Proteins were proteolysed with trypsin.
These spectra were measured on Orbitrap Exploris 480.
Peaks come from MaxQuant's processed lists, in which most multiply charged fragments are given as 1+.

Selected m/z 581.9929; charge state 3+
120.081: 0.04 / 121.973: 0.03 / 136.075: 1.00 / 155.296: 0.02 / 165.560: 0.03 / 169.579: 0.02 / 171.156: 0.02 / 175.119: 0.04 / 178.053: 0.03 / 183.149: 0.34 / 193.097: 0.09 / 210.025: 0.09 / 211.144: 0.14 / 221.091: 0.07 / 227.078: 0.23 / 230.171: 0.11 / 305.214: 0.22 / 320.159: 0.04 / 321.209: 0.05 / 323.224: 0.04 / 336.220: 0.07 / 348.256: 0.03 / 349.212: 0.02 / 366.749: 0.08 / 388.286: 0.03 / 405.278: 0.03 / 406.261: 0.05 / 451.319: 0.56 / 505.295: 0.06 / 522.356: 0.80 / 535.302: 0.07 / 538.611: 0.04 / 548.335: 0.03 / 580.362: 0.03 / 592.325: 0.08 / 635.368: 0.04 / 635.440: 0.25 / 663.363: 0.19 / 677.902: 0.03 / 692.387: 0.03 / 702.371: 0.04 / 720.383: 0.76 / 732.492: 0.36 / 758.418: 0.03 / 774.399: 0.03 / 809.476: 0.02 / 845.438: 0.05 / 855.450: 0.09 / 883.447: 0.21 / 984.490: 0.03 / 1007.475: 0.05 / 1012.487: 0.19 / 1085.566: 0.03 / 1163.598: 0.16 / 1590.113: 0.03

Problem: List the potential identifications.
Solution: {"(tmtpro)-TEGAGYEPLAK(tmtpro)": "high, 90%"}

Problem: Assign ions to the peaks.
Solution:
- 136.075: Imm-Y
- 183.149: internal PL-CO
- 193.097: internal GY-CO
- 211.144: internal PL
- 221.091: internal GY
- 305.214: tag ion
- 366.749: y4²⁺
- 406.261: b1
- 451.319: y1
- 522.356: y2
- 535.302: b2
- 592.325: b3
- 635.368: a4
- 635.440: y3
- 663.363: b4
- 692.387: a5
- 702.371: b5-H2O
- 720.383: b5
- 732.492: y4
- 855.450: a6
- 883.447: b6
- 984.490: a7
- 1012.487: b7